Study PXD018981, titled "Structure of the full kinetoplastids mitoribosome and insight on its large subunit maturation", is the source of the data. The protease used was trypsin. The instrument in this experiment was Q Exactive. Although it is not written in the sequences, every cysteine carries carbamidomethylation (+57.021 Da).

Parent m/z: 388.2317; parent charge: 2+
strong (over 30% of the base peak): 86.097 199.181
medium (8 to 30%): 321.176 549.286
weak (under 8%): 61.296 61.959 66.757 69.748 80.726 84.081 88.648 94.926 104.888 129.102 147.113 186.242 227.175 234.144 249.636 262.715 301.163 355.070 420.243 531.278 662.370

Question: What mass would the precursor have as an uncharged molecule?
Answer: 774.449 Da, calculated as (m/z − 1.00728) × 2.

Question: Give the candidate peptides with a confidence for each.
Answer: LLEVSSK (99%)

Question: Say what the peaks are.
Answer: 147.113 is y(1), 234.144 is y(2), 321.176 is y(3), 420.243 is y(4), 549.286 is y(5), 662.370 is y(6), 227.175 is b(2), 129.102 is y(1)-H2O, 531.278 is y(5)-H2O, 199.181 is a(2), 84.081 is imm. K-NH3, 86.097 is imm. L/I

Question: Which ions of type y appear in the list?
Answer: y1, y2, y3, y4, y5 and y6.

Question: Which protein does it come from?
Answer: Uncharacterized protein (ECC02_003325, A0A7J6YAK2, Trypanosoma cruzi), residues 599 to 605; the same sequence is also encoded elsewhere (other genes: 1).

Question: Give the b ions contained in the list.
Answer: b2.